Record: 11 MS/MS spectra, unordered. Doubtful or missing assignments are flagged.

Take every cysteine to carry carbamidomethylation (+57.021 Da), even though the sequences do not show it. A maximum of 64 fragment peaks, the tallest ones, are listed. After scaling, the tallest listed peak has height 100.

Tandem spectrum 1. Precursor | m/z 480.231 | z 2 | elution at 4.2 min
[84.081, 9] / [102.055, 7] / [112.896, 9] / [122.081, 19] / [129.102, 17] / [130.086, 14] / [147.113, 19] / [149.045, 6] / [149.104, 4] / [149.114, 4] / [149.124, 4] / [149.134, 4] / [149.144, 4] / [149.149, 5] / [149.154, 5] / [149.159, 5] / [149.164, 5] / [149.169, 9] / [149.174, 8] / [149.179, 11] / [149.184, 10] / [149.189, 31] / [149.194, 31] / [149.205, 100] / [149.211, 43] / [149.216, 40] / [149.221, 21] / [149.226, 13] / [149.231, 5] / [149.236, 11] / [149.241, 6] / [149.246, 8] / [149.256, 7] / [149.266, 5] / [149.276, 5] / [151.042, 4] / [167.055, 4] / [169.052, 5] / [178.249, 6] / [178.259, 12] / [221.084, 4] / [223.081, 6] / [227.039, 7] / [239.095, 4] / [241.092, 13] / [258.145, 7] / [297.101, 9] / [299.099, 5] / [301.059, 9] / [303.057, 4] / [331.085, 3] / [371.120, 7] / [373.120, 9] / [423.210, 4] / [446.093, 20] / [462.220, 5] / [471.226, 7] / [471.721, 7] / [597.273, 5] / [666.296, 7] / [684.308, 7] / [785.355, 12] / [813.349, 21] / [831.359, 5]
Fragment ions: 147.11 = y(1) +K, 666.30 = y(6), 423.21 = b(3) +RHE, 597.27 = b(5) +SS, 684.31 = b(6) +S, 813.35 = b(7) +E, 129.10 = y(1)-H2O, 130.09 = y(1)-NH3, 258.15 = y(2)-H2O, 785.36 = a(7), 471.23 = precursor-H2O++, 471.72 = precursor-NH3++, 84.08 = K-NH3 immonium, 102.06 = E immonium
Top candidate: RHESSSEK
Posterior probability: 0.99
Matched intensity: 20%
Organism: Homo sapiens
Measured neutral mass: 958.447 Da
Residues the ladder does not order: R1-H2

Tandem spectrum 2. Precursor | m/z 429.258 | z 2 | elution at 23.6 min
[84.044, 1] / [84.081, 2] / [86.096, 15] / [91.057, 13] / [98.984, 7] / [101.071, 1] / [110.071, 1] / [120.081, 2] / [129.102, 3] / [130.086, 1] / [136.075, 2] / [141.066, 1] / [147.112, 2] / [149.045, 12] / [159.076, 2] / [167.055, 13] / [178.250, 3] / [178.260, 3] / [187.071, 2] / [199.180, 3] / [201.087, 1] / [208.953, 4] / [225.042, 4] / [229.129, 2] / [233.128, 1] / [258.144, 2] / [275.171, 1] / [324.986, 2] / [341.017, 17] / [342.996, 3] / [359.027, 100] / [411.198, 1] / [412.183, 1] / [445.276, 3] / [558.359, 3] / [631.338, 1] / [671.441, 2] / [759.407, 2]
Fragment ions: 147.11 = y(1) +K, 275.17 = y(2) +Q, 445.28 = y(4) +GI, 558.36 = y(5) +I, 671.44 = y(6) +I, 187.07 = b(2) +GE, 129.10 = y(1)-H2O, 130.09 = y(1)-NH3, 258.14 = y(2)-NH3, 159.08 = a(2), 84.04 = E-H2O immonium, 84.08 = K-NH3 immonium, 86.10 = L/I immonium, 101.07 = Q immonium
Top candidate: GEIIGIQK
Posterior probability: 0.90
Matched intensity: 16%
Organism: Homo sapiens
Measured neutral mass: 856.501 Da
Residues the ladder does not order: G1-E2, G5-I6

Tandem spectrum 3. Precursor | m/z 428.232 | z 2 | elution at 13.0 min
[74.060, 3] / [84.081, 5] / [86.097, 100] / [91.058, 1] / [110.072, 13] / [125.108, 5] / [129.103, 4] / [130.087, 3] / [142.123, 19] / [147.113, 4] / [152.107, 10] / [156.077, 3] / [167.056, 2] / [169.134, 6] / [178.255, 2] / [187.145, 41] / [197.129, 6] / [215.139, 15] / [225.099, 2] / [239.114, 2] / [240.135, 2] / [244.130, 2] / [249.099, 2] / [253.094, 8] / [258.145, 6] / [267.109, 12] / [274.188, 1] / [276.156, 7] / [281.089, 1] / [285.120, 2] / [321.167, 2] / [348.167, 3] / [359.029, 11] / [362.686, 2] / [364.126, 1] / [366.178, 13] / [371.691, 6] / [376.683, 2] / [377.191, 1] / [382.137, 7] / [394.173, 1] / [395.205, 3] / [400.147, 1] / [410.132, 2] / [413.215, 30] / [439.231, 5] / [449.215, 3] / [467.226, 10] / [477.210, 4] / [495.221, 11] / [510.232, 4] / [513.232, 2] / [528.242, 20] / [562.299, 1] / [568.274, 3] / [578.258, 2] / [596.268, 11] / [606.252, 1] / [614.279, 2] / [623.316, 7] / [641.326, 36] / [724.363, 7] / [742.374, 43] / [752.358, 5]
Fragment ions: 147.11 = y(1) +K, 276.16 = y(2) +E, 413.22 = y(3) +H, 528.24 = y(4) +D, 641.33 = y(5) +L, 321.17 = y(5)++, 742.37 = y(6) +T, 371.69 = y(6)++, 215.14 = b(2) +LT, 129.10 = y(1)-H2O, 130.09 = y(1)-NH3, 258.15 = y(2)-H2O, 395.21 = y(3)-H2O, 510.23 = y(4)-H2O, 623.32 = y(5)-H2O, 724.36 = y(6)-H2O, 362.69 = y(6)-H2O++, 197.13 = b(2)-H2O, 562.30 = b(5)-H2O, 187.15 = a(2), 225.10 = int(DH-CO), 239.11 = int(HE-CO), 249.10 = int(HE-H2O), 253.09 = int(DH), 267.11 = int(HE), 364.13 = int(DHE-H2O), 366.18 = int(LDH), 382.14 = int(DHE), 467.23 = int(TLDH), 495.22 = int(LDHE), 74.06 = T immonium, 84.08 = K-NH3 immonium, 86.10 = L/I immonium, 110.07 = H immonium
Top candidate: LTLDHEK
Posterior probability: 0.99
Matched intensity: 79%
Organism: Homo sapiens
Measured neutral mass: 854.449 Da
Residues the ladder does not order: none

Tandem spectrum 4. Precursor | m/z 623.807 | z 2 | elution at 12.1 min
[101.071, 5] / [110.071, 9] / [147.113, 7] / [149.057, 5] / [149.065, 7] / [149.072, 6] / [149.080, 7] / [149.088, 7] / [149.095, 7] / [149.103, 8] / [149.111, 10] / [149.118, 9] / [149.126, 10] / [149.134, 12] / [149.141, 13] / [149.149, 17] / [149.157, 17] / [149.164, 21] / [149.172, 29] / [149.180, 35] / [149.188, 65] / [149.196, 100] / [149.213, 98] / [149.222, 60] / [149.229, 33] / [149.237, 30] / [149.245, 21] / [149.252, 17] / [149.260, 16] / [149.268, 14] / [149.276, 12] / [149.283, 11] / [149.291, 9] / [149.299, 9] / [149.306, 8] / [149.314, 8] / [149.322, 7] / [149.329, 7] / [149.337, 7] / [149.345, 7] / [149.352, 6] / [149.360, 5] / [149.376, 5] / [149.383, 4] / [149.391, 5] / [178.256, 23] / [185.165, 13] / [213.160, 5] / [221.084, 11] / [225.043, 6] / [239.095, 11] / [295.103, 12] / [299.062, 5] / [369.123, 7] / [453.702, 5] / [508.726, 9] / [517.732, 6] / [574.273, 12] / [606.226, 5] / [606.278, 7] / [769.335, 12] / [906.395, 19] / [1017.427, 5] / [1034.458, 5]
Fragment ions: 147.11 = y(1) +K, 606.28 = y(5), 769.34 = y(6) +Y, 906.40 = y(7) +H, 453.70 = y(7)++, 1034.46 = y(8) +Q, 517.73 = y(8)++, 574.27 = y(9)++ +L, 213.16 = b(2) +VL, 1017.43 = y(8)-NH3, 508.73 = y(8)-H2O++, 185.17 = a(2), 101.07 = Q immonium, 110.07 = H immonium
Top candidate: VLQHYQESDK
Posterior probability: 0.90
Matched intensity: 12%
Organism: Homo sapiens
Measured neutral mass: 1245.599 Da
Residues the ladder does not order: Q6-D9

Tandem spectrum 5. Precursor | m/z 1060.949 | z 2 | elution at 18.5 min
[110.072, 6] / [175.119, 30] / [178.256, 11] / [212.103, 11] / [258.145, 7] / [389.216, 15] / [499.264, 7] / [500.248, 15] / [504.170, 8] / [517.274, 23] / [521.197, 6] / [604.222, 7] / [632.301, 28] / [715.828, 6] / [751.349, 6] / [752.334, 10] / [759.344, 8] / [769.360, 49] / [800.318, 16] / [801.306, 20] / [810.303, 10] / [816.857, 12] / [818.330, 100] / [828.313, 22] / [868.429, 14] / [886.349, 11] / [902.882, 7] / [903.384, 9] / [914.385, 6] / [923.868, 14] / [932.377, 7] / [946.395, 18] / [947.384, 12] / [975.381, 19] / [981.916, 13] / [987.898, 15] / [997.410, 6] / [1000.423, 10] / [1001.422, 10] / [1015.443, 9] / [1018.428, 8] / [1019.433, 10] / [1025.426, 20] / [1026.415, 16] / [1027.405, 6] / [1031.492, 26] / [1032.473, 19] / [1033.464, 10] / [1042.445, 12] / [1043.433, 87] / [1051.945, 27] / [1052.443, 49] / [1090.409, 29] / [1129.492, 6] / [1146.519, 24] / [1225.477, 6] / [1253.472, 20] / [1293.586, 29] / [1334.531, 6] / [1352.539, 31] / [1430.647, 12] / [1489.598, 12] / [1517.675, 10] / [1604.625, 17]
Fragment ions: 389.22 = y(3) +NQK, 517.27 = y(4) +Q, 632.30 = y(5) +D, 769.36 = y(6) +H, 868.43 = y(7) +V, 1031.49 = y(8) +Y, 1146.52 = y(9) +D, 1293.59 = y(10) +F, 1430.65 = y(11) +H, 715.83 = y(11)++, 1517.68 = y(12) +S, 759.34 = y(12)++, 816.86 = y(13)++ +D, 902.88 = y(15)++ +GD, 946.40 = y(16)++ +S, 981.92 = y(17)++ +A, 1025.43 = y(18)++ +S, 604.22 = b(7), 828.31 = b(9) +SH, 975.38 = b(10) +F, 1090.41 = b(11) +D, 1253.47 = b(12) +Y, 1352.54 = b(13) +V, 1489.60 = b(14) +H, 1604.63 = b(15) +D, 923.87 = b(17)++ +QN, 987.90 = b(18)++ +Q, 258.15 = y(2)-NH3, 499.26 = y(4)-H2O, 500.25 = y(4)-NH3, 751.35 = y(6)-H2O, 752.33 = y(6)-NH3, 1129.49 = y(9)-NH3, 212.10 = b(3)-H2O, 810.30 = b(9)-H2O, 1334.53 = b(13)-H2O, 800.32 = a(9), 947.38 = a(10), 1225.48 = a(12), 1051.95 = precursor-H2O++, 1052.44 = precursor-NH3++, 110.07 = H immonium, 903.38 = y(15)++ M+1
Top candidate: ASASGDDSHFDYVHDQNQK
Posterior probability: 0.99
Matched intensity: 64%
Organism: Homo sapiens
Measured neutral mass: 2119.883 Da
Residues the ladder does not order: G5-D6

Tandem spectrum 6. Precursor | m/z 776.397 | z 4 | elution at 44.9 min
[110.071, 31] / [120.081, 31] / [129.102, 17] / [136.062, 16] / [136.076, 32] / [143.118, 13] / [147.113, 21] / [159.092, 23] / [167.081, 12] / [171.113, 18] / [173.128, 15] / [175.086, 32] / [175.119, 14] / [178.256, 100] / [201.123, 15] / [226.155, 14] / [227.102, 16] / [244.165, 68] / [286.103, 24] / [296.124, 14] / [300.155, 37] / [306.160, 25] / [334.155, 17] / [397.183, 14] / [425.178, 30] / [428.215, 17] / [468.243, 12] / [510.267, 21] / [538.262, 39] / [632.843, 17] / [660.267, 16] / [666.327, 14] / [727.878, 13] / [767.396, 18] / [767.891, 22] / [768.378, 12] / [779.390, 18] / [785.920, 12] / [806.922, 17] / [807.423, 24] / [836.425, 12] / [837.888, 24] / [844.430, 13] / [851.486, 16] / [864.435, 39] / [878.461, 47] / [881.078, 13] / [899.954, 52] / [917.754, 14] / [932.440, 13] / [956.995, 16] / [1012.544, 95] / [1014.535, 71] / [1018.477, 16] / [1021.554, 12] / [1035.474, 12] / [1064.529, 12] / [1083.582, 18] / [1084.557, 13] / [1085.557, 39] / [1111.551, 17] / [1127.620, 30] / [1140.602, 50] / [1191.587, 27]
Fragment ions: 147.11 = y(1) +K, 244.17 = y(2) +P, 806.92 = y(14)++, 864.44 = y(15)++ +D, 899.95 = y(16)++ +A, 1064.53 = y(19)++ +SEI, 468.24 = b(4), 779.39 = b(7) +PVD, 878.46 = b(8) +V, 1191.59 = b(11) +PSE, 129.10 = y(1)-H2O, 226.16 = y(2)-H2O, 1018.48 = b(19)-NH3++, 300.16 = int(IAD), 807.42 = y(14)++ M+1
Top candidate: LPEQPVDVPSEIADSSMTRPQELPELPK
Posterior probability: 0.90
Matched intensity: 27%
Organism: Homo sapiens
Measured neutral mass: 3101.559 Da
Residues the ladder does not order: L1-Q4, P5-D7, S10-E11, S15-L26

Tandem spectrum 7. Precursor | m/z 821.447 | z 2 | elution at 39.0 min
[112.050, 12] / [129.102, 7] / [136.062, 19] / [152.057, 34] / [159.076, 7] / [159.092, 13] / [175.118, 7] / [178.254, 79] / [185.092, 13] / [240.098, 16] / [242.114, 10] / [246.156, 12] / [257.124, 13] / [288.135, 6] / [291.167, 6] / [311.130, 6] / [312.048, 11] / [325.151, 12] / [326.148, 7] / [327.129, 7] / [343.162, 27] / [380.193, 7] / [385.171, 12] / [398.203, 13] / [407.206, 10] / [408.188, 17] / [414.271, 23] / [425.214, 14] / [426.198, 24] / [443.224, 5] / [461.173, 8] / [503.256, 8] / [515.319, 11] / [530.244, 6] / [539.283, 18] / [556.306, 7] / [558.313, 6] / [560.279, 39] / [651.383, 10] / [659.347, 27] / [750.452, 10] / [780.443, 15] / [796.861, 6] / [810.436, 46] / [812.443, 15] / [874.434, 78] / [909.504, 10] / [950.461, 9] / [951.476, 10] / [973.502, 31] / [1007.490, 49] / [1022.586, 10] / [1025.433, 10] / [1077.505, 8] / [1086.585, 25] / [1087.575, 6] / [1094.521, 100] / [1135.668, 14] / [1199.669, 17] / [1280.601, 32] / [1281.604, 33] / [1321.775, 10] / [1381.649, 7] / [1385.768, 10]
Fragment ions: 414.27 = y(4), 515.32 = y(5) +T, 874.43 = y(8) +PM[+15.9949]D, 973.50 = y(9) +V, 1086.59 = y(10) +L, 1199.67 = y(11) +L, 1385.77 = y(13) +SV, 257.12 = b(2) +QQ, 443.22 = b(4) +SV, 556.31 = b(5) +L, 129.10 = y(1)-H2O, 810.44 = y(8)-CH4SO, 909.50 = y(9)-CH4SO, 1022.59 = y(10)-CH4SO, 1135.67 = y(11)-CH4SO, 1321.78 = y(13)-CH4SO, 240.10 = b(2)-NH3, 326.15 = b(3)-H2O, 327.13 = b(3)-NH3, 425.21 = b(4)-H2O, 426.20 = b(4)-NH3, 539.28 = b(5)-NH3, 651.38 = b(6)-H2O, 750.45 = b(7)-H2O, 812.44 = precursor-H2O++, 461.17 = int(PM[+15.9949]DT)
Top candidate: QQSVLLVPM[+15.9949]DTPGIK
Posterior probability: 0.99
Matched intensity: 39%
Organism: Homo sapiens
Measured neutral mass: 1640.879 Da
Residues the ladder does not order: S3-V4, P8-D10, P12-K15

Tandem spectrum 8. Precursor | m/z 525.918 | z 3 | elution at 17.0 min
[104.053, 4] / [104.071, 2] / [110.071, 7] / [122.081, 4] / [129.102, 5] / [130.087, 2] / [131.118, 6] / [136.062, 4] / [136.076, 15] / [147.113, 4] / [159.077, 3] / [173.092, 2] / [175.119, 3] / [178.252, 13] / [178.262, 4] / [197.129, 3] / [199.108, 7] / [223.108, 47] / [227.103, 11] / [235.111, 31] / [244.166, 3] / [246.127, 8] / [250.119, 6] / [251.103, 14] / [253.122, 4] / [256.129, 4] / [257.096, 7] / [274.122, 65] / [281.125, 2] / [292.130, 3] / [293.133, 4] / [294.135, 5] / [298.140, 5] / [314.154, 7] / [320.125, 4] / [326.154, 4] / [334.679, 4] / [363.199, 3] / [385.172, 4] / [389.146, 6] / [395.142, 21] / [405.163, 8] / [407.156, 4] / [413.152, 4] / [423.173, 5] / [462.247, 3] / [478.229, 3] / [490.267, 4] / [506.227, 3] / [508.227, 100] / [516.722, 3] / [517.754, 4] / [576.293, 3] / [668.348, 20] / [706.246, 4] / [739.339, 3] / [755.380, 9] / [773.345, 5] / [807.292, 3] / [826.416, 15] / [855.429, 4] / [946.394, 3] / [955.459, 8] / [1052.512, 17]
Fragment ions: 175.12 = y(1) +R, 363.20 = y(3) +TS, 668.35 = y(6) +PAH, 334.68 = y(6)++, 755.38 = y(7) +S, 826.42 = y(8) +A, 955.46 = y(9) +E, 478.23 = y(9)++, 1052.51 = y(10) +P, 576.29 = y(11)++ +V, 251.10 = b(2) +SY, 517.75 = y(10)-H2O++, 320.13 = b(3)-H2O, 407.16 = b(4)-H2O, 506.23 = b(5)-H2O, 223.11 = a(2), 256.13 = int(ASP), 298.14 = int(PEA), 385.17 = int(PEAS), 110.07 = H immonium, 136.08 = Y immonium
Top candidate: SYSSVPEASPAHTSR
Posterior probability: 0.99
Matched intensity: 33%
Organism: Homo sapiens
Measured neutral mass: 1574.732 Da
Residues the ladder does not order: S1-Y2, P10-H12, T13-S14

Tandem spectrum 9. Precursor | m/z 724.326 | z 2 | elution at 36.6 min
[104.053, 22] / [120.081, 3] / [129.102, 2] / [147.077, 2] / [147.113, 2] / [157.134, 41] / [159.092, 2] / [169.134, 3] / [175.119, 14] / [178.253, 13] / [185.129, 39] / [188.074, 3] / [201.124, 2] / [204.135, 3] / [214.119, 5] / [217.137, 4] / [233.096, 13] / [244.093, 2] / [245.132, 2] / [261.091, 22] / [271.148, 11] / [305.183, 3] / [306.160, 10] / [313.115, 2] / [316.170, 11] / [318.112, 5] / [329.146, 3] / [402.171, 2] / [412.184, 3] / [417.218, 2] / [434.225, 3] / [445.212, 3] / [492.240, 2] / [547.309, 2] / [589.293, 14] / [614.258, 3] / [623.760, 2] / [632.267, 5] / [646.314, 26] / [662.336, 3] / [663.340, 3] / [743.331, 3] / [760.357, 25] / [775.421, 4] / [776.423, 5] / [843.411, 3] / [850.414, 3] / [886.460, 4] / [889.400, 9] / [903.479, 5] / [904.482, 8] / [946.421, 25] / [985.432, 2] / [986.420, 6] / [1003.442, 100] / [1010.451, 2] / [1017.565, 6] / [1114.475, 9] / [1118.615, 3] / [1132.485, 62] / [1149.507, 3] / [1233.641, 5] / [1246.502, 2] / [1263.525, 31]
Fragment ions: 175.12 = y(1) +R, 306.16 = y(2) +M, 492.24 = y(3) +W, 589.29 = y(4) +P, 646.31 = y(5) +G, 760.36 = y(6) +N, 889.40 = y(7) +E, 946.42 = y(8) +G, 1003.44 = y(9) +G, 1132.49 = y(10) +E, 1263.53 = y(11) +M, 632.27 = y(11)++, 185.13 = b(2) +AL, 316.17 = b(3) +M, 445.21 = b(4) +E, 743.33 = y(6)-NH3, 985.43 = y(9)-H2O, 986.42 = y(9)-NH3, 1114.48 = y(10)-H2O, 1246.50 = y(11)-NH3, 157.13 = a(2), 417.22 = a(4), 217.14 = int(LM-CO), 233.10 = int(ME-CO), 244.09 = int(EN), 245.13 = int(LM), 261.09 = int(ME), 318.11 = int(MEG), 104.05 = M immonium, 159.09 = W immonium
Top candidate: ALMEGGENGPWMR
Posterior probability: 0.99
Matched intensity: 80%
Organism: Homo sapiens
Measured neutral mass: 1446.637 Da
Residues the ladder does not order: A1-L2

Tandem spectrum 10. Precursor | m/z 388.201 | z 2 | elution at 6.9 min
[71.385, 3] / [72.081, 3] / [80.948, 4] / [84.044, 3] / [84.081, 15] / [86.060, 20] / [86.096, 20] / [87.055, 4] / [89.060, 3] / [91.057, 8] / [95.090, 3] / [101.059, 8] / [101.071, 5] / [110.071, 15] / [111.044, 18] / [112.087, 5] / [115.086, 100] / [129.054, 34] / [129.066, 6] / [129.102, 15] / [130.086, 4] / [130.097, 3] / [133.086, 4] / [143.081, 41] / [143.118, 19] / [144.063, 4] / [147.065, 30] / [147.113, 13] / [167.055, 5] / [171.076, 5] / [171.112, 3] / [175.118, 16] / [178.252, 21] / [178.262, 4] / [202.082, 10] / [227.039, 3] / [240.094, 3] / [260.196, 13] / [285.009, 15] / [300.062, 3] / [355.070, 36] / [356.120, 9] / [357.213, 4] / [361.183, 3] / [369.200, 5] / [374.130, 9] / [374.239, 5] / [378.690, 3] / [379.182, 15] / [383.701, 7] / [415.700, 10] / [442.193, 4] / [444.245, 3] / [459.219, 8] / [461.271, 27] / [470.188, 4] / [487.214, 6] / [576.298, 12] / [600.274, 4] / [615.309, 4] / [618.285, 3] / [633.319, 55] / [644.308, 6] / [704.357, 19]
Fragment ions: 147.11 = y(1) +K, 260.20 = y(2) +L, 374.24 = y(3) +N, 461.27 = y(4) +S, 576.30 = y(5) +D, 633.32 = y(6) +G, 704.36 = y(7) +A, 143.08 = b(2) +AA, 129.10 = y(1)-H2O, 130.09 = y(1)-NH3, 357.21 = y(3)-NH3, 444.25 = y(4)-NH3, 615.31 = y(6)-H2O, 115.09 = a(2), 101.07 = int(AG-CO), 129.07 = int(AG), 202.08 = int(SN), 374.13 = int(GDSN), 84.08 = K-NH3 immonium, 86.10 = L/I immonium, 87.06 = N immonium
Top candidate: AAGDSNLK
Posterior probability: 0.99
Matched intensity: 50%
Organism: Homo sapiens
Measured neutral mass: 774.387 Da
Residues the ladder does not order: none

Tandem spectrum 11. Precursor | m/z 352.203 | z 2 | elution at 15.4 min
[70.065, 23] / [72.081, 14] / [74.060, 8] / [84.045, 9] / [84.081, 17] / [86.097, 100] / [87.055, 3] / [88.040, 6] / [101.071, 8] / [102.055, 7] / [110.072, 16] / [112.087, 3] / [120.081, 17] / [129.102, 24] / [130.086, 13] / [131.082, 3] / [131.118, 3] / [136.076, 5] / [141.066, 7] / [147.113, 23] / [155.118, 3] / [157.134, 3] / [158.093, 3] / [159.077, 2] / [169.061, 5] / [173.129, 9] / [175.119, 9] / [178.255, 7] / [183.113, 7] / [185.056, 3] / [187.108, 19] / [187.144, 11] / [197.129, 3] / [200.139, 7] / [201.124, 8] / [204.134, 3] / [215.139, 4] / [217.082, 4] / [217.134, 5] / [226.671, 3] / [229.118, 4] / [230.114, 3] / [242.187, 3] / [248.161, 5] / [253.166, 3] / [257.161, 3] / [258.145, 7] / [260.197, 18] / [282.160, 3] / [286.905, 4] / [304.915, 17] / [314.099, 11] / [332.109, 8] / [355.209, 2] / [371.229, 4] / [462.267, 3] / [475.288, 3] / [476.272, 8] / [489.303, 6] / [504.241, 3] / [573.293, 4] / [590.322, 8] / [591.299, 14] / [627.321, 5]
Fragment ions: 147.11 = y(1) +K, 204.13 = y(2) +G, 159.08 = b(2) +TG, 258.15 = b(3) +V, 129.10 = y(1)-H2O, 130.09 = y(1)-NH3, 187.11 = y(2)-NH3, 141.07 = b(2)-H2O, 74.06 = a(1), 131.08 = a(2), 72.08 = V immonium, 84.05 = E-H2O immonium, 84.08 = K-NH3 immonium, 86.10 = L/I immonium, 102.06 = E immonium
Top candidate: TGVELGK
Posterior probability: 0.50
Measured neutral mass: 702.391 Da

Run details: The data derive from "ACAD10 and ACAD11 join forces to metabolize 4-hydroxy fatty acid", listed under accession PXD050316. Species: Homo sapiens. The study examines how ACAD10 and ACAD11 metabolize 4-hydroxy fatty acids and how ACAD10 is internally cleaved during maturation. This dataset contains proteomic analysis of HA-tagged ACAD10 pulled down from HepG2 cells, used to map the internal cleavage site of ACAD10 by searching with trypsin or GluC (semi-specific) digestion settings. HA/SBP-tagged ACAD10 affinity-purified from HepG2 lysate with anti-HA or streptavidin beads; S-Trap digestion with trypsin/LysC; nano-LC reversed-phase C18 gradient; Orbitrap Fusion Lumos DDA with HCD, Orbitrap MS1/MS2; Proteome Discoverer Sequest search. Cleavage enzyme: trypsin. The spectra come from Orbitrap Fusion Lumos, and fragmentation was by HCD.